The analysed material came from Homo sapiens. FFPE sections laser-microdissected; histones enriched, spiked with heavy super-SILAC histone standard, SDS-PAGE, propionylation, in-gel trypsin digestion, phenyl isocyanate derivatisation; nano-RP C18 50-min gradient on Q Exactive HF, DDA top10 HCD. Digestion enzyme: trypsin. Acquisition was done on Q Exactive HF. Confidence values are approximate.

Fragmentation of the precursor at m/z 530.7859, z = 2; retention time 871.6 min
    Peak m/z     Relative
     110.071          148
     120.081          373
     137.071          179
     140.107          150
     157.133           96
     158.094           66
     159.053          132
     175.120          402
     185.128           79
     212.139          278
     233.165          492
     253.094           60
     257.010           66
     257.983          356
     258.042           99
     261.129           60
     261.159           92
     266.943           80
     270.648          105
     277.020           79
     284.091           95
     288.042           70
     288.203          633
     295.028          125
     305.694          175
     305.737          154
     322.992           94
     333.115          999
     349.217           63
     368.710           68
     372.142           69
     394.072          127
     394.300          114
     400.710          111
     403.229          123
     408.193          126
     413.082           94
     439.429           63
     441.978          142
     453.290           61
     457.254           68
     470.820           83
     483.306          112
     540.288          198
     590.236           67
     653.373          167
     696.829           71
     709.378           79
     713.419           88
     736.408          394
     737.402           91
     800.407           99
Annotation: 175.120 (y1 +R), 288.203 (y2 +I), 403.229 (y3 +D), 540.288 (y4 +H), 270.648 (y4^2), 653.373 (y5 +L), 800.407 (y6 +M[Oxidation]), 400.710 (y6^2), 457.254 (y7^2 +I), 261.159 (b2 +FI), 408.193 (b3 +M[Oxidation]), 158.094 (y1-NH3), 736.408 (y6-CH4SO), 368.710 (y6-CH4SO^2), 233.165 (a2), 110.071 (imm(H)), 120.081 (imm(F))
Possible identities:
  FIM[Oxidation]LHDIR (99%)
Calculated mass: 1059.5535 Da
Error: +3.5 ppm
Source protein: Trafficking protein particle complex subunit 2 (TRAPPC2, P0DI81)
Precursor neutral mass: 1059.557 Da